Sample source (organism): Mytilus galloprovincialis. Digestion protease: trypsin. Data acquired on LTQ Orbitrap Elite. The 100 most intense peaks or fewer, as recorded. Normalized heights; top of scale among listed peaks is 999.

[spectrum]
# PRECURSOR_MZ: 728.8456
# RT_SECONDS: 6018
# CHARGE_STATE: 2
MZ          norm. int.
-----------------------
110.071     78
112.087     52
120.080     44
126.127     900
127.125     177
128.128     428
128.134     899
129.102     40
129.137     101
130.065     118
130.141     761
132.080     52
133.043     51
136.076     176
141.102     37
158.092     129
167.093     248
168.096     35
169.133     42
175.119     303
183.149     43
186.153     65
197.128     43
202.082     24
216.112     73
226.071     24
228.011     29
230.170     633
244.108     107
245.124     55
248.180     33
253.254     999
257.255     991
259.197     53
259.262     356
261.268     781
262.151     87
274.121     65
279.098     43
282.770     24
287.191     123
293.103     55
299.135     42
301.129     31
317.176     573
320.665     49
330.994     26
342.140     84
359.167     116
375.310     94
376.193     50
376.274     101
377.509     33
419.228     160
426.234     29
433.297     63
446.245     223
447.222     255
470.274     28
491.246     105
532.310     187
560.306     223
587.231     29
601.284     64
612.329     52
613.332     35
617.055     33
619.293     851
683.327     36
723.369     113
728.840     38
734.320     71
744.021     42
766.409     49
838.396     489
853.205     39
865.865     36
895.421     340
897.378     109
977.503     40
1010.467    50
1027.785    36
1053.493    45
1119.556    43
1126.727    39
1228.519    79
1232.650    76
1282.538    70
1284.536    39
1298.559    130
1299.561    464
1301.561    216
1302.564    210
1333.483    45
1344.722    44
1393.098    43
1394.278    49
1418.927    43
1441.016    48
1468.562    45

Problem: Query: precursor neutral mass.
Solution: First m/z − 1.00728, then × 2: 1455.677 Da.

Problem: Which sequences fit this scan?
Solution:
1) (+229.16)-GC(+57.02)LYDGWNSR, 99%

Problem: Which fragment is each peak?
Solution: 175.119 y1, 262.151 y2, 376.193 y3, 619.293 y5, 734.320 y6, 897.378 y7, 1010.467 y8, 287.191 b1, 447.222 b2, 560.306 b3, 723.369 b4, 838.396 b5, 895.421 b6, 158.092 y1-NH3, 245.124 y2-NH3, 359.167 y3-NH3, 601.284 y5-H2O, 259.197 a1, 419.228 a2, 532.310 a3, 728.840 parent^2+, 112.087 Imm-R-NH3, 133.043 Imm-C(cam), 136.076 Imm-Y, 230.170 intact tag, 126.127 reporter ion, 127.125 reporter ion, 128.128 reporter ion, 128.134 reporter ion, 129.137 reporter ion, 130.141 reporter ion

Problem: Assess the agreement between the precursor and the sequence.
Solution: theoretical_mz=728.8457; error=-0.1 ppm.

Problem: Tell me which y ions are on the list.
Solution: y1, y2, y3, y5, y6, y7 and y8.

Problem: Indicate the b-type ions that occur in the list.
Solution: b1, b2, b3, b4, b5 and b6.

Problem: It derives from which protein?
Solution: PH domain-containing protein (MGAL_10B022087, A0A8B6HB36), residues 33 to 42.